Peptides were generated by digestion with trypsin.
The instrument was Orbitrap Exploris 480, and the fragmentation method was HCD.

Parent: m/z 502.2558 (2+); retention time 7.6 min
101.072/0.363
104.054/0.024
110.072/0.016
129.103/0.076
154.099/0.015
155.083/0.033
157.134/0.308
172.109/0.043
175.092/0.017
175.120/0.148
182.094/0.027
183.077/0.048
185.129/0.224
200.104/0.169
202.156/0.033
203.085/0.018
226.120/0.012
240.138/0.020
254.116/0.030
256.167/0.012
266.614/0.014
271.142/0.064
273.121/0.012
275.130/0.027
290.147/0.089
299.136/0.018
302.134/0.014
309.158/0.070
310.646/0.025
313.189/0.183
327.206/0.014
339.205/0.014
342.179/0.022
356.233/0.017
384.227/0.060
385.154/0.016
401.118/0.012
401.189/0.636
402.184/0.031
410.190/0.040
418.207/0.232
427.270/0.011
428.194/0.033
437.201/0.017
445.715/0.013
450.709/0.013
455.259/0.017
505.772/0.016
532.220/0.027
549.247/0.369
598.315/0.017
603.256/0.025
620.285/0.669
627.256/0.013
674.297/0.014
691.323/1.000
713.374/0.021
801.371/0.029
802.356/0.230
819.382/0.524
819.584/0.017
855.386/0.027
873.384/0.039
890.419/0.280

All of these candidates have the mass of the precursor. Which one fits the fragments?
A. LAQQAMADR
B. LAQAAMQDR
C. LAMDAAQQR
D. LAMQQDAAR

B, that is, LAQAAMQDR.

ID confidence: 0.99
Ion assignments: 101.072 Q immonium, 104.054 M immonium, 157.134 a2, 172.109 internal AQ-28, 175.092 internal AM-28, 175.120 y1, 185.129 b2, 200.104 internal AQ, 203.085 internal AM, 266.614 y4-17^2, 271.142 internal AQA, 273.121 y2-17, 275.130 y4^2, 290.147 y2, 302.134 y5-17^2, 310.646 y5^2, 313.189 b3, 342.179 internal AQAA, 356.233 a4, 384.227 b4, 401.189 y7-18^2, 402.184 internal QAAM, 410.190 y7^2, 418.207 y3, 427.270 a5, 437.201 y8-17^2, 445.715 y8^2, 455.259 b5, 532.220 y4-17, 549.247 y4, 603.256 y5-17, 620.285 y5, 674.297 y6-17, 691.323 y6, 801.371 y7-18, 802.356 y7-17, 819.382 y7, 890.419 y8